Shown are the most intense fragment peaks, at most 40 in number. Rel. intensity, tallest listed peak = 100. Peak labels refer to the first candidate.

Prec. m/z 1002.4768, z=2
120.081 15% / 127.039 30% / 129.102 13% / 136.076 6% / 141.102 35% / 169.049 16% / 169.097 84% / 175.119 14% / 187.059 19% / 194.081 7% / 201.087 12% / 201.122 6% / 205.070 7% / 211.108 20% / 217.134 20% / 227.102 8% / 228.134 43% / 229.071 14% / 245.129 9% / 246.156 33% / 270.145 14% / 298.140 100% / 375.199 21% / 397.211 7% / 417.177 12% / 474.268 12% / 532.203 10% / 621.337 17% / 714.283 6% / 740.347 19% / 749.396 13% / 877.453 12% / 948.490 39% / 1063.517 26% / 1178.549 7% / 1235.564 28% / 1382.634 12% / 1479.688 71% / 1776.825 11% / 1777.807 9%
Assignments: y1 175.12; y2 246.16; y3 375.20; y4 474.27; y5 621.34; y6 749.40; y7 877.45; y8 948.49; y9 1063.52; y10 1178.55; y11 1235.56; y12 1382.63; y13 1479.69; y13(2+) 740.35; y16 1776.83; b2 228.13; b2-NH3 211.11; internal PA-CO 141.10; internal PA 169.10; internal AE 201.09; internal PF-CO 217.13; internal EP 227.10; internal PF 245.13; internal PAE 298.14; internal PFGD 417.18; internal PFGDD 532.20; immonium F 120.08
Best match: VQPAEPFGDDAQQFVEAR [secure]
Modified residues: none
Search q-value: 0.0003
Neutral mass: 2002.939 Da
Stretches of unproven order: V1-Q2, P3-E5

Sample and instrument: The protein sample was treated with trypsin for digestion. MS used: Q Exactive.